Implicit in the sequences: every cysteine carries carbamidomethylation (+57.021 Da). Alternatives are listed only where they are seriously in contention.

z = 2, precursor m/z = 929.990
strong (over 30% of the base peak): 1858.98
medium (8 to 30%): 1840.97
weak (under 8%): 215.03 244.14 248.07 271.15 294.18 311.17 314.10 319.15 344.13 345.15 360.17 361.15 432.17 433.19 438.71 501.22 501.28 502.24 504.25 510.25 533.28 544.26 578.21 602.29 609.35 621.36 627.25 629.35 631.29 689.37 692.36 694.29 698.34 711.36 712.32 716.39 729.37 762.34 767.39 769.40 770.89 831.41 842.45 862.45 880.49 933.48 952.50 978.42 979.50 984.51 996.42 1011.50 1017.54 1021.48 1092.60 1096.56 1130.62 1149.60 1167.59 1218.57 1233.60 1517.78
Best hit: EVICQVLHLGTVTDFK (0.99)
Chemical formula: C83H135N21O25S; Theoretical neutral mass: 1857.9659 Da; Intensity explained: 62%; Bond coverage: 9 of 15; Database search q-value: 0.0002; Protein: OX-2 membrane glycoprotein (CD200, P41217); Order taken from the database: E1-I3, Q5-V6, T11-V12, T13-D14, F15-K16
Assignments:
294.18 → y(2)
502.24 → b(4)
510.25 → y(4)
692.36 → y(6)-H2O
711.36 → b(6)-H2O
712.32 → b(6)-NH3
729.37 → b(6)
767.39 → y(7)
842.45 → b(7)
880.49 → y(8)
979.50 → b(8)
1017.54 → y(9)
1092.60 → b(9)
1130.62 → y(10)
1149.60 → b(10)
1517.78 → y(13)
1858.98 → parent

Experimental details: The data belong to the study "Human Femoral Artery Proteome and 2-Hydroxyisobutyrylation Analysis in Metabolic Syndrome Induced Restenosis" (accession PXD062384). The sample is from Homo sapiens. Tissue ground in liquid nitrogen, lysed in Triton X-100 buffer with protease inhibitors, acetone precipitated, trypsin digested, reduced and alkylated, desalted on Strata X SPE; Khib peptide enrichment for the modification analysis; timsTOF Pro LC-MS/MS. The peptides result from digestion with trypsin. Tandem mass spectra were obtained on timsTOF Pro. The peak lists were processed by MaxQuant, which moves fragments of known charge to their 1+ m/z.